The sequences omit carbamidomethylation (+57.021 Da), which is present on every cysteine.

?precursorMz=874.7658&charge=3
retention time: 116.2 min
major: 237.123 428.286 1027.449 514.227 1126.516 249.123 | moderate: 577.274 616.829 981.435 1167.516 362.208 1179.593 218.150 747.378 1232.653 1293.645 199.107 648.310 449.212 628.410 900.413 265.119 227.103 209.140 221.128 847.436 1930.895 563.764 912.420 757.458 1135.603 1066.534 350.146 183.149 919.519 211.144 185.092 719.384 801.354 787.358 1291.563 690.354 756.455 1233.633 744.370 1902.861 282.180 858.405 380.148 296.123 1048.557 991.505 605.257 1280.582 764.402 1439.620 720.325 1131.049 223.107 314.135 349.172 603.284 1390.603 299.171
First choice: TYPEGYRPPDDVPSEYQSIPLAK [confident, 99%]
Formula: C119H176N28O39 | Monoisotopic mass: 2621.2649 Da | Error: +4.0 ppm | Share of listed intensity explained: 40% | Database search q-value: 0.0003 | From protein: COP9 signalosome complex subunit 5 (csn-5, P91001) | Precursor neutral mass: 2621.276 Da | Residues the ladder does not order: T1-Y2, G5-D11, S18-I19, P20-L21, A22-K23
Peak assignments: 218.15 -> y2+, 428.29 -> y4+, 628.41 -> y6+, 756.46 -> y7+, 919.52 -> y8+, 1048.56 -> y9+, 1135.60 -> y10+, 1232.65 -> y11+, 616.83 -> y11++, 1066.53 -> y19++, 1131.05 -> y20++, 1179.59 -> y21++, 265.12 -> b2+, 1291.56 -> b11+, 1390.60 -> b12+, 237.12 -> a2+, 282.18 -> PLA internal, 296.12 -> PSE-H2O internal, 314.14 -> PSE internal, 380.15 -> SEY internal, 603.28 -> PEGYR internal, 605.26 -> PSEYQ internal

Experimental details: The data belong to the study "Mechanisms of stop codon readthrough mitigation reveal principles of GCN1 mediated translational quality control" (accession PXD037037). Species listed for the study: Caenorhabditis elegans and Homo sapiens. Digest: trypsin. Spectra from Q Exactive HF, fragmentation method HCD.